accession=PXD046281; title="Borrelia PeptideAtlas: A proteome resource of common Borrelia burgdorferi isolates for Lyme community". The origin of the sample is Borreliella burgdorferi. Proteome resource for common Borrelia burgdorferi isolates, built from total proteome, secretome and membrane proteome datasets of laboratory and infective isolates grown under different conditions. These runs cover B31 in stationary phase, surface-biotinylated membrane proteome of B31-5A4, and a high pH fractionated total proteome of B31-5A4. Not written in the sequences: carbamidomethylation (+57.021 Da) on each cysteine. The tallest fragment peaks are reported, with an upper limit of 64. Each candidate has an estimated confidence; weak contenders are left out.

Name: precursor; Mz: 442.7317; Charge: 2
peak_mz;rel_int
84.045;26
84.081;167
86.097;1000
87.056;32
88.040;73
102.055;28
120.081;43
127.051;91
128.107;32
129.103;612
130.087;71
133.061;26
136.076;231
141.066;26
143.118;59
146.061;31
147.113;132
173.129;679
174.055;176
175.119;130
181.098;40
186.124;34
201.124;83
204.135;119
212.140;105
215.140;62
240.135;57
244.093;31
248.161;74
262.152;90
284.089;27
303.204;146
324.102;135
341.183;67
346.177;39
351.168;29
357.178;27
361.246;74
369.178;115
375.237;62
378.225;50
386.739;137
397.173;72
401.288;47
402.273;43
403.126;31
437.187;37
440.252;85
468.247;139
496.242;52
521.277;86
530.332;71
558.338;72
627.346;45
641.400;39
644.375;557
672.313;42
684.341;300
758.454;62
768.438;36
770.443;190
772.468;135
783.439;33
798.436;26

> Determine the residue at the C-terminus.
Lysine, i.e. K.

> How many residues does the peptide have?
Its length is 7 residues.

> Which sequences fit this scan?
1. SIYCLTK - 0.99

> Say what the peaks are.
imm K-NH3 (84.081); imm L/I (86.097); y1-H2O (129.103); y1-NH3 (130.087); imm Y (136.076); y1 (147.113); a2 (173.129); b2 (201.124); y2 (248.161); b3-H2O (346.177); y3 (361.246); int. IYC (437.187); y4 (521.277); y5 (684.341)

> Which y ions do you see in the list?
y1, y2, y3, y4 and y5.

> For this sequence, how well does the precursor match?
The expected m/z is 442.7309, making the error +1.7 ppm.

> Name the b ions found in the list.
b2.

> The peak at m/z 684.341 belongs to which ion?
What appears at m/z 684.341 is y5, namely the last 5 residues (YCLTK), charge 1+.